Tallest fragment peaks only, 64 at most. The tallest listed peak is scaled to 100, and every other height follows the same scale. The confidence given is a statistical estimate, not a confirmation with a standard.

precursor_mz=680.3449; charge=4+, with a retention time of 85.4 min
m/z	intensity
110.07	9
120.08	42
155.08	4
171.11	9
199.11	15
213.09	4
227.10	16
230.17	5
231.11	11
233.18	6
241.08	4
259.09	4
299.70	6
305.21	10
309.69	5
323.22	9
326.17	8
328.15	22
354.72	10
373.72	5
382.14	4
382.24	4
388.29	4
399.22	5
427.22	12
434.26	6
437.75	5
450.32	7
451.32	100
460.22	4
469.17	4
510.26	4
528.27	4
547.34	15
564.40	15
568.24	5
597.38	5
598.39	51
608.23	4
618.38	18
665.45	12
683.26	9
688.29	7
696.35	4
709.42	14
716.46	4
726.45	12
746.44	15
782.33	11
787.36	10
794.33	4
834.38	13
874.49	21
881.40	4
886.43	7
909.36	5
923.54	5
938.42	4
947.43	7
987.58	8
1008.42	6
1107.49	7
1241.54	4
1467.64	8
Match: TPEVTC[+57.0215]VVVDVSHEDPEVQFK[+304.2071]
Confidence in the match: near certain, 99%
PTMs: carbamidomethylation on C6 and a TMTpro tag on K21
Chemical formula: C113[13C]7H189N27[15N]2O40S
Monoisotopic mass: 2717.3543 Da
Precursor error: -1.4 ppm
Matched intensity: 59%
Cleavages seen: 12 of 20
From protein: Immunoglobulin heavy constant gamma 3 (IGHG3, P01860)
Protein positions: 186-206
Organism: Homo sapiens
Neutral mass: 2717.350 Da
Residues the ladder does not order: T1-P2, V9-D15, P16-E17
Fragment ions: Imm-H (110.07); Imm-F (120.08); a2 (171.11); b2 (199.11); int(DP) (213.09); int(PE) (227.10); y2++ (299.70); whole tag (305.21); int(PEV) (326.17); b3 (328.15); int(HED) (382.14); a4 (399.22); b4 (427.22); y1 (451.32); int(VTC[+57.0215]V) (460.22); int(SHED) (469.17); b5-H2O (510.26); b5 (528.27); y2 (598.39); b6 (688.29); y3-NH3 (709.42); y3 (726.45); b7 (787.36); b15++ (834.38); b8 (886.43); b17-H2O++ (938.42); b17++ (947.43)

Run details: In terms of species, the sample is from Homo sapiens. Enzyme used for proteolysis: trypsin. Acquired on Orbitrap Exploris 480 with HCD.